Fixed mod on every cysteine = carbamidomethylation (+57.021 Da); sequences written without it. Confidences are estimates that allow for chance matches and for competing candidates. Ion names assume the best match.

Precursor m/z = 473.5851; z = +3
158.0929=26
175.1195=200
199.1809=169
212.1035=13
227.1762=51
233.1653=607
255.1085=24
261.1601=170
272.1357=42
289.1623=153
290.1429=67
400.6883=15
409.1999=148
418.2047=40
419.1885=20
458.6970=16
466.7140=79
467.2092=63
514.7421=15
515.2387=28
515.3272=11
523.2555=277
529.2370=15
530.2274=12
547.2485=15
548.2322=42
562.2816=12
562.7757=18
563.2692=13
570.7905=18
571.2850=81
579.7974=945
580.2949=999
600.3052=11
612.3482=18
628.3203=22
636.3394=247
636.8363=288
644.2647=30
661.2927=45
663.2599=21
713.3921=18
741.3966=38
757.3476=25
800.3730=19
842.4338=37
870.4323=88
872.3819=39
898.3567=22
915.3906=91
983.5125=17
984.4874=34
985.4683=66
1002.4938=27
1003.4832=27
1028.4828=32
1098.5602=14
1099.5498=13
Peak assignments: 158.0929 -> y1-NH3; 175.1195 -> y1; 199.1809 -> int(LL-CO); 227.1762 -> int(LL); 233.1653 -> a2; 261.1601 -> b2; 272.1357 -> y2-NH3; 289.1623 -> y2; 400.6883 -> y6-NH3^2; 409.1999 -> y6^2; 418.2047 -> y3; 466.7140 -> y7^2; 514.7421 -> y8-NH3^2; 523.2555 -> y8^2; 529.2370 -> y4-H2O; 547.2485 -> y4; 570.7905 -> y9-H2O^2; 571.2850 -> y9-NH3^2; 579.7974 -> y9^2; 580.2949 -> y9^2+i; 636.3394 -> y10^2; 636.8363 -> y10^2+i; 644.2647 -> y5-NH3; 661.2927 -> y5; 800.3730 -> y6-NH3; 915.3906 -> y7-NH3; 1028.4828 -> y8-NH3
Proposed peptide: FLLIN[+0.9840]RNEENR
Confidence in the match: 0.99
Molecular formula: C61H99N19O20
Precursor mass error: +1.5 ppm
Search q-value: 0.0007
Source protein: Solute carrier family 2, facilitated glucose transporter member 1 (SLC2A1, P11166)
Position in protein: 213-223

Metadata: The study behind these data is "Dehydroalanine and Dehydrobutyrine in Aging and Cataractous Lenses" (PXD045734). The sample derives from Homo sapiens. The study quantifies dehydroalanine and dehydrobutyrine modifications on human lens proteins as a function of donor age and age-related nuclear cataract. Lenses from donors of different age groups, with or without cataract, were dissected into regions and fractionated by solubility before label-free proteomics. Experimental condition: material: lens fiber cells; extract: urea-insoluble fraction. Enzymatic digestion was performed using trypsin. Mass spectrometer Q Exactive, fragmentation HCD.